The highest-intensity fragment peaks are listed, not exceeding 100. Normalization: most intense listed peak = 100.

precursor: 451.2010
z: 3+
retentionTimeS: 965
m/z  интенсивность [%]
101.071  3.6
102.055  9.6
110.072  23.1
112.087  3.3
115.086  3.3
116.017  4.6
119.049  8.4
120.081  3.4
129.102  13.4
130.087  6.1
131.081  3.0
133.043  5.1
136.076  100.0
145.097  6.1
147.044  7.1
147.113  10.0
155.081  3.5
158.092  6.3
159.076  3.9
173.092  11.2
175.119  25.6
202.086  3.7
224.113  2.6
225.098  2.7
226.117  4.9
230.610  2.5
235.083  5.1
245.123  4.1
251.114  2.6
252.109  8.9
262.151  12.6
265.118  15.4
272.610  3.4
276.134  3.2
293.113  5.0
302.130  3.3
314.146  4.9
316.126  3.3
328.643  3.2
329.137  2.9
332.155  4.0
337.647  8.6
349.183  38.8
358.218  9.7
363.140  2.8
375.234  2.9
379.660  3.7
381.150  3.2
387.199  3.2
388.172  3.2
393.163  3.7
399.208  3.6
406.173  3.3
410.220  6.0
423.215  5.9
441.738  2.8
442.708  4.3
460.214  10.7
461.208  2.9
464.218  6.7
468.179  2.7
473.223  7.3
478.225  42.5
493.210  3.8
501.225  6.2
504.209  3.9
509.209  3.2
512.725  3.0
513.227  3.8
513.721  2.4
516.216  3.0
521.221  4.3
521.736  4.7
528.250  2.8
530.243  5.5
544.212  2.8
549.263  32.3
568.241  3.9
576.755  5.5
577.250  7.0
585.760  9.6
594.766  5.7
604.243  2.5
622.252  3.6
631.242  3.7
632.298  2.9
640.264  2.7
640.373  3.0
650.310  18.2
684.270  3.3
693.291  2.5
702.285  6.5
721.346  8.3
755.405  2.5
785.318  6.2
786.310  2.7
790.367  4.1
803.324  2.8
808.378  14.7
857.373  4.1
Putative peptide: YENHSATAESSR (99%)
Mods: none; Theoretical neutral mass: 1350.5800 Da; Error: +0.8 ppm; Explained intensity: 69%; Bonds covered: 11 of 11; Taxon: Homo sapiens; Residues whose order the peaks leave open: none
Assignments: 175.12 y1, 262.15 y2, 349.18 y3, 478.23 y4, 549.26 y5, 650.31 y6, 721.35 y7, 808.38 y8, 473.22 y9^2, 530.24 y10^2, 594.77 y11^2, 293.11 b2, 544.21 b4, 272.61 b4^2, 631.24 b5, 316.13 b5^2, 702.29 b6, 803.32 b7, 158.09 y1-17, 245.12 y2-17, 332.16 y3-17, 460.21 y4-18, 230.61 y4-18^2, 632.30 y6-18, 790.37 y8-18, 464.22 y9-18^2, 521.74 y10-17^2, 585.76 y11-18^2, 684.27 b6-18, 785.32 b7-18, 786.31 b7-17, 393.16 b7-18^2, 265.12 a2, 516.22 a4, 131.08 int(SA-28), 145.10 int(AT-28), 155.08 int(AT-18), 159.08 int(SA), 173.09 int(AT), 224.11 int(NH-28), 225.10 int(HS), 252.11 int(NH), 363.14 int(ENH-18), 381.15 int(ENH), 468.18 int(ENHS), 102.06 E immonium, 110.07 H immonium, 112.09 R-17 immonium, 136.08 Y immonium

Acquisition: Taxonomy: Homo sapiens. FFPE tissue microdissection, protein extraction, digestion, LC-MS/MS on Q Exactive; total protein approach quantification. Sample details: material: colorectal tissue, microdissected cells (FFPE); clinical group: adenoma. The protease here was trypsin. Fragmentation = HCD.